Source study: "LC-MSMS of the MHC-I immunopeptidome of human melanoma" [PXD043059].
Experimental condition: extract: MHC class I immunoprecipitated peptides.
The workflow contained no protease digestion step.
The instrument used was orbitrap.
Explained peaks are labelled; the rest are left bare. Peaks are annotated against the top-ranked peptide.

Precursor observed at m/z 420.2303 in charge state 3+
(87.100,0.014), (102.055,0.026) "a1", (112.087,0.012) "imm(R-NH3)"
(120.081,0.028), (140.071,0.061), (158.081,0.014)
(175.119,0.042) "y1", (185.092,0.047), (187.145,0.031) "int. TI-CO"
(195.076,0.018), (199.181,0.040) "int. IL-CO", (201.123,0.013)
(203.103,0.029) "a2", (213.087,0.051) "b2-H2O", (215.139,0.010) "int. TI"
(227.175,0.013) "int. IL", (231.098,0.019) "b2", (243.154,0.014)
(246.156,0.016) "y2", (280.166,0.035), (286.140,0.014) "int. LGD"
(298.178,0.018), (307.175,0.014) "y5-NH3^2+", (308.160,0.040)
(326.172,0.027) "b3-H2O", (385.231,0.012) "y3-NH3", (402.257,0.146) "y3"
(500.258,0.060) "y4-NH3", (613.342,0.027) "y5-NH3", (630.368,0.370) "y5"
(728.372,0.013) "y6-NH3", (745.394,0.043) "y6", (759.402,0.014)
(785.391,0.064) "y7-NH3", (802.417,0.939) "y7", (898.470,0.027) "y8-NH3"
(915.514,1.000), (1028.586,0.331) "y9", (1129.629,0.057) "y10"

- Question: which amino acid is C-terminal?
  R = arginine.

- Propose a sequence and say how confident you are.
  {"ETILGDIDRAR": 0.99}

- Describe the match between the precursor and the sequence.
  Error +1.1 ppm vs. calculated m/z 420.2298.

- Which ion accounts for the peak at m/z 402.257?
  The peak at m/z 402.257 belongs to y3, i.e. the last 3 residues (RAR), charge 1+.

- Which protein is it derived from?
  Crooked neck-like protein 1 (CRNKL1, Q9BZJ0), residues 650 to 660.

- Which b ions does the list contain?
  b2.